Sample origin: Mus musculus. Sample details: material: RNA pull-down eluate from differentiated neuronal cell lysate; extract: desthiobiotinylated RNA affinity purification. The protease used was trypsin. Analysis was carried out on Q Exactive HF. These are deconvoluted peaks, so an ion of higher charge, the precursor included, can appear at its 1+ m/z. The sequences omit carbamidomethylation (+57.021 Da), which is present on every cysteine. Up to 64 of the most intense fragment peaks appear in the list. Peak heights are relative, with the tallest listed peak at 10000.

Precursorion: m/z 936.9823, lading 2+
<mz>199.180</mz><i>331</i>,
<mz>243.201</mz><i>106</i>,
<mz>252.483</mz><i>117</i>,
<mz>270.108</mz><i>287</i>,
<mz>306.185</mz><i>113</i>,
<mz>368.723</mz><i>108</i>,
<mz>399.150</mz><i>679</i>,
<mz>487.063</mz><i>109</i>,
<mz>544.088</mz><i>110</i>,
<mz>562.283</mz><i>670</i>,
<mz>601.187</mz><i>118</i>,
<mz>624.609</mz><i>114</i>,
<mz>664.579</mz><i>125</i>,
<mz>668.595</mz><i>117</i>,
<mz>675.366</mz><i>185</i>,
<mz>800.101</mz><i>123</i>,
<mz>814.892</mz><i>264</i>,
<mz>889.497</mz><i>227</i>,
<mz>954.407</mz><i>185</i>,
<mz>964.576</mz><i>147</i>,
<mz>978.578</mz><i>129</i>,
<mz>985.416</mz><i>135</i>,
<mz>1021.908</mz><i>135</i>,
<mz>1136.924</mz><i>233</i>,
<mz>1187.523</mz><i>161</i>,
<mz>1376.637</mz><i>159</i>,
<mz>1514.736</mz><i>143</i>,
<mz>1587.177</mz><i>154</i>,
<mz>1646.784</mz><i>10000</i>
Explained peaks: 562.283 = y5, 675.366 = y6 +L, 889.497 = y8 +TL, 1646.784 = y16, 814.892 = y16-H2O²⁺, 199.180 = a2, 270.108 = int PGD, 399.150 = int PGDE
First choice: IIPGDESSNATLLTNAEK (toss-up)
Observed mass: 1871.950 Da